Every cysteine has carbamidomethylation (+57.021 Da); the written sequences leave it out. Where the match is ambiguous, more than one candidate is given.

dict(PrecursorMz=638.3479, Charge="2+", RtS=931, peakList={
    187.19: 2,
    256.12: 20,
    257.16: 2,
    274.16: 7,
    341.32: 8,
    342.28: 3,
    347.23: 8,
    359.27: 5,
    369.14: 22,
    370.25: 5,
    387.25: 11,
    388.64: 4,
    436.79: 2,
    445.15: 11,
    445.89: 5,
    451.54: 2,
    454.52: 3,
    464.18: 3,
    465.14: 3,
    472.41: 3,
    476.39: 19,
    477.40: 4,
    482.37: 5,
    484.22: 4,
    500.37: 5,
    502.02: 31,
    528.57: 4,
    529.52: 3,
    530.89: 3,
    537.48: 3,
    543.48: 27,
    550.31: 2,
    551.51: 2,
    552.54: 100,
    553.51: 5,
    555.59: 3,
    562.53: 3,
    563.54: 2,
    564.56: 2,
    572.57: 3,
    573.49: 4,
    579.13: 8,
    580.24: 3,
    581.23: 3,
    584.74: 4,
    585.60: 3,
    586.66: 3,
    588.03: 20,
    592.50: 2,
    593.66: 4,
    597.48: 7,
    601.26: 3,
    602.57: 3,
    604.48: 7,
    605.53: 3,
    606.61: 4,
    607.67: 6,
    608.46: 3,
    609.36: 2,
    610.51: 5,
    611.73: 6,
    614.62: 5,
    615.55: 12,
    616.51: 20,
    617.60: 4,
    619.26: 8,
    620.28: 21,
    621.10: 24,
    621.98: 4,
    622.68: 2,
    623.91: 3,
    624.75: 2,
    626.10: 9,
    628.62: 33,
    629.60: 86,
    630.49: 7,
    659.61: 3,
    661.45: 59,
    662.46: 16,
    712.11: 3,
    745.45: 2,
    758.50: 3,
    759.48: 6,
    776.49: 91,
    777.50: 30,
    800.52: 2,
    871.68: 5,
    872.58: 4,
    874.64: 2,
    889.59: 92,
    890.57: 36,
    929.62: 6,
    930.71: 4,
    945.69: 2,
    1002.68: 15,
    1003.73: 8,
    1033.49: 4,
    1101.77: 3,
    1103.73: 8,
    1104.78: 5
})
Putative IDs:
1. TATIIDGKETAR | very strong
PTMs: none; Mass error: -1.4 ppm; Intensity explained: 68%; Cleavages seen: 10 of 11; Organism: Bacillus subtilis; Precursor neutral mass: 1274.681 Da
Peak assignments:
256.12	b3-H2O
274.16	b3
347.23	y3
387.25	b4
472.41	a5
476.39	y4
477.40	y4 13C
482.37	b5-H2O
500.37	b5
502.02	y9++
543.48	y10-H2O++
552.54	y10++
588.03	y11++
597.48	b6-H2O
604.48	y5
605.53	y5 13C
615.55	b6
629.60	precursor-H2O++
661.45	y6
662.46	y6 13C
758.50	y7-H2O
759.48	y7-NH3
776.49	y7
777.50	y7 13C
800.52	b8
889.59	y8
890.57	y8 13C
929.62	b9
930.71	b9 13C
1002.68	y9
1003.73	y9 13C
1101.77	b11
1103.73	y10
1104.78	y10 13C

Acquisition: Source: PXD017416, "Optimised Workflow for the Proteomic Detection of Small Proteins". The origin of the sample is Bacillus subtilis subsp. subtilis str. 168. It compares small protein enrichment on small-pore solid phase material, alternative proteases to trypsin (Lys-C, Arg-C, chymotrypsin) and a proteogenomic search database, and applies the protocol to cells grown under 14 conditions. Conditions of this sample: strain: 168 trp+; material: cells (intracellular proteins); extract: Arg-C digest; method: LTQ Orbitrap Elite, CID. Digested with trypsin. Precursors were fragmented using CID. Fragment m/z values are accurate only to about 0.5.